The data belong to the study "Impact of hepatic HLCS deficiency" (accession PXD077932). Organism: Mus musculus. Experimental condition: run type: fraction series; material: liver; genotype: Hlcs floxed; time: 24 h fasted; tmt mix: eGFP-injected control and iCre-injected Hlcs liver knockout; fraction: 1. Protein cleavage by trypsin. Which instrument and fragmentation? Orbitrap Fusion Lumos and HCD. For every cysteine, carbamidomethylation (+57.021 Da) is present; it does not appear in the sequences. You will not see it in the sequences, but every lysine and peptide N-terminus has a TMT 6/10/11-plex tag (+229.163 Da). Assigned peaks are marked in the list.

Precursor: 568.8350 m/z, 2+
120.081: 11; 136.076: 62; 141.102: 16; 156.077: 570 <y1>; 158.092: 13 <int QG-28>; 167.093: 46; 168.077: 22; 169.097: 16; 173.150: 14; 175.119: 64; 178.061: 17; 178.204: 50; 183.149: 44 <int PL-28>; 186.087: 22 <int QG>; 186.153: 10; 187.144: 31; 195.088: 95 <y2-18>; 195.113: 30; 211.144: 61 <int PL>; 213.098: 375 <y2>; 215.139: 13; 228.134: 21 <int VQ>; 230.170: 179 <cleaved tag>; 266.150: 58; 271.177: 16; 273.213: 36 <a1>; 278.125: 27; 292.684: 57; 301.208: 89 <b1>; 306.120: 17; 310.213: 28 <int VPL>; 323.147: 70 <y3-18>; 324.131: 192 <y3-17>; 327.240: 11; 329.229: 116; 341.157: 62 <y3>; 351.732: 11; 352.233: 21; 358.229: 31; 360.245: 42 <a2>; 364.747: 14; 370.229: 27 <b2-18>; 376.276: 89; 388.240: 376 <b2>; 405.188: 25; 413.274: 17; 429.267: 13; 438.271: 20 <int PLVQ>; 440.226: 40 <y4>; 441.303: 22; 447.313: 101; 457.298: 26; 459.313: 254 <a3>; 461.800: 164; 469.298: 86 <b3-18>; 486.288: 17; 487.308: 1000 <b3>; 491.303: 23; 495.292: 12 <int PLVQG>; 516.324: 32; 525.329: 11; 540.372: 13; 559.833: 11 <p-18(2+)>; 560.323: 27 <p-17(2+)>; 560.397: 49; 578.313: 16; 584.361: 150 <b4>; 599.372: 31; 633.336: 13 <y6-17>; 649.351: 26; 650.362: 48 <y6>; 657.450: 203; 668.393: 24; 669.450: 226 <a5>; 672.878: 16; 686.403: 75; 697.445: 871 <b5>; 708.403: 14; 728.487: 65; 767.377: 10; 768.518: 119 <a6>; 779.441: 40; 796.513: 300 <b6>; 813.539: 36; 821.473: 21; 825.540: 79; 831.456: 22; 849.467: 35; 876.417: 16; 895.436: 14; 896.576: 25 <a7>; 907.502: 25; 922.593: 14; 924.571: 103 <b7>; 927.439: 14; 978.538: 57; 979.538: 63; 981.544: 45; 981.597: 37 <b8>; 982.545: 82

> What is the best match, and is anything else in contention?
ASVPLVQGH [very high, 99%]

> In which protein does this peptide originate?
Pyridoxal phosphate homeostasis protein (Plpbp, Q9Z2Y8), residues 266 to 274.

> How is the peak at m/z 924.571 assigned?
m/z 924.571 is labelled b7, which refers to the first 7 residues (ASVPLVQ), charge 1+.

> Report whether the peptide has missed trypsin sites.
None.